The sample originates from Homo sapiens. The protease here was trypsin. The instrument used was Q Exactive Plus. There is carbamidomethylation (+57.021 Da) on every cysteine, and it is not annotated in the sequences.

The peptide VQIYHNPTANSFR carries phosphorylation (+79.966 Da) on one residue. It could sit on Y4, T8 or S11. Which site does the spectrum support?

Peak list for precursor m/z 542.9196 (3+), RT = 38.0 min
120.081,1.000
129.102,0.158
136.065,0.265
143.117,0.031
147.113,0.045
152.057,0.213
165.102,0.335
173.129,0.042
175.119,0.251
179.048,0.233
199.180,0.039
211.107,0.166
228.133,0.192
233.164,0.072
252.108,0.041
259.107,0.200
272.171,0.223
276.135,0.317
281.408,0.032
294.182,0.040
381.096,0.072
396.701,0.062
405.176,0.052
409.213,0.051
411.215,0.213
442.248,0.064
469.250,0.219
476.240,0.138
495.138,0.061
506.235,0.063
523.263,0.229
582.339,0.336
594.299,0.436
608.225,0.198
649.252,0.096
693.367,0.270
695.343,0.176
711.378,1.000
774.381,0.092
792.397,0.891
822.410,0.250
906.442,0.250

Modified at Y4: VQIY(ph)HNPTANSFR. On the basis of y6 at 695.343, y7 at 792.397 and y8 at 906.442, the site that fits is Y4, not T8. The ions y5 at 594.299, y7 at 792.397 and y8 at 906.442 fit Y4 and not S11.

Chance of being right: 99%
Assigned peaks:
Imm-F: 120.081
y7: 792.397
y5: 594.299
y1: 175.119
y8: 906.442
y4: 523.263
b2: 228.133
y6: 695.343
b2-NH3: 211.107
y7-H2O: 774.381
int Y(ph)H: 381.096
y4-NH3: 506.235
y7(2+): 396.701
int Y(ph)HN: 495.138
y3: 409.213
int HN: 252.108